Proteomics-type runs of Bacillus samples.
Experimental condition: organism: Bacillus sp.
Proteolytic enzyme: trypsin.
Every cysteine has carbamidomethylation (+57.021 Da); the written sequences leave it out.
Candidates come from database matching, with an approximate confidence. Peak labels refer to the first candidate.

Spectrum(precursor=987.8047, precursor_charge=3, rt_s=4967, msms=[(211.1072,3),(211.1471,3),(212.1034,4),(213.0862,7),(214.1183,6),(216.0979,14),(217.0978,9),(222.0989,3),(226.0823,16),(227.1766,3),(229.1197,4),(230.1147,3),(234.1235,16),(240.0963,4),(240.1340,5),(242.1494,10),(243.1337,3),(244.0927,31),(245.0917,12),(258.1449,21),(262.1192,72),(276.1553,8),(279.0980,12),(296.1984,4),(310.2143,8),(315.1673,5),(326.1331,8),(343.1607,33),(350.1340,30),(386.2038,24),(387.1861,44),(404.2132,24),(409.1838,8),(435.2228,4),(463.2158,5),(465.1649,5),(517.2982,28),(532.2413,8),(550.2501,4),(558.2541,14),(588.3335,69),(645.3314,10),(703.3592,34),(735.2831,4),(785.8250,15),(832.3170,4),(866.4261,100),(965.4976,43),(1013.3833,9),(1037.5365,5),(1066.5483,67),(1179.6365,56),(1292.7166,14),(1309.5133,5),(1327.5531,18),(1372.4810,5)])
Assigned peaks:
  211.1072 int(EV-H2O)
  214.1183 int(NV)
  216.0979 int(TN)
  226.0823 int(NE-H2O)
  227.1766 int(LI)
  229.1197 int(EV)
  234.1235 a2
  242.1494 int(LQ)
  244.0927 int(NE)
  245.0917 b2-NH3
  258.1449 y2-H2O
  262.1192 b2
  276.1553 y2
  279.0980 int(YD)
  315.1673 int(TNV)
  343.1607 int(VNE)
  350.1340 int(FSD)
  386.2038 y3-H2O
  387.1861 y3-NH3
  404.2132 y3
  409.1838 b3
  463.2158 int(YDAL)
  465.1649 int(FSDD)
  517.2982 y4
  588.3335 y5
  703.3592 y6
  866.4261 y7
  965.4976 y8
  1013.3833 b9
  1066.5483 y9
  1179.6365 y10
  1292.7166 y11
  1309.5133 b12-H2O
  1327.5531 b12
Candidate: FNFSDDSAETNVNEVLITVYDALQEK
Confidence in the match: very strong
Other candidates: none close
Monoisotopic mass: 2960.3927 Da
Precursor error: -0.2 ppm
Share of listed intensity explained: 86%
Bond coverage: 14 of 25
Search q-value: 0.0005
Order taken from the database: F1-N2, S4-E9, T10-V12, N13-V15, E25-K26